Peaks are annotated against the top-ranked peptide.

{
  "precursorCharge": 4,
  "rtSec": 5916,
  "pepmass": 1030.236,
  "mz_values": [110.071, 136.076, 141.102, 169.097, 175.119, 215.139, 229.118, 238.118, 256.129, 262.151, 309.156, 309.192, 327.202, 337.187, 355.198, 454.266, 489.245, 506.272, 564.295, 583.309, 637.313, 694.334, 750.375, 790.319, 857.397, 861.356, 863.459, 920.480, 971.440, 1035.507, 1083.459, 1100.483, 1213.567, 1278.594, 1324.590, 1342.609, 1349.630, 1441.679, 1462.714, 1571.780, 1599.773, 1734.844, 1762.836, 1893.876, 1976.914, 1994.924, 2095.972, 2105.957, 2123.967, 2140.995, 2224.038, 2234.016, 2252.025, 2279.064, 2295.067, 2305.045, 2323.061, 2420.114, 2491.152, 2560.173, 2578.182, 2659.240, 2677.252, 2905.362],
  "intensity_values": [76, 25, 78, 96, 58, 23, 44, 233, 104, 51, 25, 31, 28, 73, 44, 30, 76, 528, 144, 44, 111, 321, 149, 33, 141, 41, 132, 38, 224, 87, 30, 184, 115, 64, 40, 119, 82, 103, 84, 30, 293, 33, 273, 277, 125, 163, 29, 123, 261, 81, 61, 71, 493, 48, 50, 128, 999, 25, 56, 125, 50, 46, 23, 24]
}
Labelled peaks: 175.119 y(1); 262.151 y(2); 506.272 y(4); 637.313 y(5); 694.334 y(6); 857.397 y(7); 971.440 y(8); 1100.483 y(9); 1213.567 y(10); 1342.609 y(11); 1441.679 y(12); 564.295 b(3); 750.375 b(4); 863.459 b(5); 920.480 b(6); 1035.507 b(7); 1278.594 b(9); 1349.630 b(10); 1462.714 b(11); 1599.773 b(12); 1762.836 b(13); 1893.876 b(14); 1994.924 b(15); 2123.967 b(16); 2252.025 b(17); 2323.061 b(18); 2420.114 b(19); 2491.152 b(20); 2578.182 b(21); 2677.252 b(22); 2905.362 b(24); 489.245 y(4)-NH3; 1083.459 y(9)-NH3; 1324.590 y(11)-H2O; 1976.914 b(15)-H2O; 2105.957 b(16)-H2O; 2234.016 b(17)-H2O; 2305.045 b(18)-H2O; 2560.173 b(21)-H2O; 2659.240 b(22)-H2O; 1571.780 a(12); 1734.844 a(13); 2095.972 a(16); 2224.038 a(17); 2295.067 a(18); 141.102 internal-AP-CO; 169.097 internal-AP; 229.118 internal-VE; 238.118 internal-PAS-H2O; 256.129 internal-PAS; 355.198 internal-PASV; 454.266 internal-PASVV; 583.309 internal-PASVVE; 110.071 imm. H; 136.076 imm. Y
Leading candidate: [TMTpro]-GSDWLGDQDAIHYMTEQAPASVVELENYGMPFSR, almost certain, 99%
Chemical formula: C175[13C]7H270N44[15N]2O59S2 | Theoretical neutral mass: 4116.9158 Da | Explained intensity: 95% | Protein: Succinate dehydrogenase [ubiquinone] flavoprotein subunit, mitochondrial (Sdha, Q920L2) | Taxon: Rattus norvegicus | Precursor neutral mass: 4116.915 Da | Stretches of unproven order: G1-D3, Q8-D9, P31-F32

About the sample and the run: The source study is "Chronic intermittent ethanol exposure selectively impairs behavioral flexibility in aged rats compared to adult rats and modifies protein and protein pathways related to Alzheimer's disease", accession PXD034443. Sample species: Rattus norvegicus. Sample details: material: hippocampus; time: young adult (8 weeks old at start); tmt mix: ethanol gavage and water gavage rats; fraction: 20. The peptides come from proteins digested with trypsin. The experiment used Q Exactive HF as its mass spectrometer.